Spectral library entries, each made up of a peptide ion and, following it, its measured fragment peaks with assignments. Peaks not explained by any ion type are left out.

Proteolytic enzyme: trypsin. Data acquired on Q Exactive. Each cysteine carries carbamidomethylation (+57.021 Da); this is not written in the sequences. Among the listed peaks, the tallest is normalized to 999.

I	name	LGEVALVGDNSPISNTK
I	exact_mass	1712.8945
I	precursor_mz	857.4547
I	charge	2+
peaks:
1032.497, 999 y10;
300.156, 939 b3;
659.372, 904 y6;
449.236, 679 y4;
171.113, 651 b2;
1131.565, 615 y11;
286.140, 486 GEV internal;
357.177, 365 GEVA internal;
470.261, 364 b5;
860.444, 286 y8;
284.198, 250 VAL internal;
1244.639, 250 y12;
102.056, 234 E immonium;
185.129, 234 AL internal;
187.071, 213 GE internal;
746.401, 210 y7;
442.267, 192 a5;
229.118, 166 EV internal;
1315.684, 165 y13;
583.344, 158 b6;
399.223, 155 b4;
362.203, 137 y3;
183.149, 134 PI-CO internal;
298.176, 130 SPI internal;
248.160, 125 y2;
129.102, 121 y1-H2O;
143.118, 103 a2;
211.144, 101 PI internal;
147.113, 93 y1;
412.219, 91 NSPI internal;
157.133, 87 AL-CO internal;
272.160, 79 a3;
371.231, 79 a4
END
Probability: 99%

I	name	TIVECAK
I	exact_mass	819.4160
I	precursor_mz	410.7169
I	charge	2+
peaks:
187.144, 999 a2;
606.294, 319 y5;
378.182, 234 y3;
129.103, 145 y1-H2O;
507.225, 133 y4;
218.150, 127 y2;
133.043, 108 C(cam) immonium;
389.151, 98 VEC internal;
229.119, 89 VE internal;
201.124, 87 y2-NH3;
147.113, 81 y1;
215.140, 74 b2;
489.214, 59 y4-H2O;
204.081, 51 CA-CO internal;
232.076, 49 CA internal;
130.087, 44 y1-NH3;
290.082, 30 EC internal;
272.071, 20 EC-H2O internal;
361.156, 20 y3-NH3;
200.140, 19 y2-H2O;
360.172, 16 y3-H2O;
102.056, 16 E immonium
END
Probability: 99%

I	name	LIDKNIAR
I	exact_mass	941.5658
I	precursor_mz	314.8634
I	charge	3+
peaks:
473.285, 999 y4;
601.381, 595 y5;
175.119, 575 y1;
716.407, 513 y6;
246.157, 396 y2;
359.242, 363 y3;
199.181, 280 a2;
456.258, 222 y4-NH3;
200.140, 199 NI-CO internal;
584.355, 177 y5-NH3;
244.129, 156 DK internal;
158.093, 155 y1-NH3;
699.382, 144 y6-NH3;
228.135, 116 NI internal;
358.707, 109 y6(2+);
157.134, 95 IA-CO internal;
299.172, 77 NIA internal;
185.129, 73 IA internal
END
Probability: 95%

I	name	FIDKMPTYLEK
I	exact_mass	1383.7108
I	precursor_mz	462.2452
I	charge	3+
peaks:
120.081, 999 F immonium;
129.102, 406 y1-H2O;
233.165, 188 a2;
750.401, 170 y6;
136.076, 138 Y immonium;
244.129, 113 b4-NH3(2+);
147.113, 89 y1;
130.086, 77 y1-NH3;
258.145, 75 y2-H2O;
362.170, 73 PTY internal;
344.162, 70 PTY-H2O internal;
375.170, 61 DKM internal;
276.155, 59 y2;
552.303, 55 y4;
181.097, 53 PT-H2O internal;
389.241, 50 y3;
102.055, 46 E immonium;
199.108, 41 PT internal;
265.119, 39 TY internal;
104.053, 37 M immonium;
881.444, 35 y7;
635.327, 29 b5;
732.395, 29 y6-H2O;
475.257, 28 PTYL internal
END
Probability: 99%

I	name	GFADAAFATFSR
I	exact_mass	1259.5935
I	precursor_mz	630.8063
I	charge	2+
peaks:
120.081, 999 F immonium;
177.103, 919 a2;
728.374, 505 y6;
205.098, 476 b2;
799.411, 467 y7;
870.449, 379 y8;
985.475, 316 y9;
581.305, 289 y5;
1056.513, 227 y10;
175.120, 169 y1;
258.108, 140 ADA internal;
510.270, 120 y4;
245.126, 115 y2-NH3;
187.072, 111 AD internal;
219.113, 105 FA internal;
276.135, 102 b3;
392.198, 75 y3-NH3;
191.119, 74 FA-CO internal;
158.093, 61 y1-NH3;
409.220, 49 y3;
290.151, 49 AAF internal;
159.077, 47 AD-CO internal;
334.140, 45 FAD internal;
112.088, 36 R-NH3 immonium;
329.147, 36 ADAA internal
END
Probability: 99%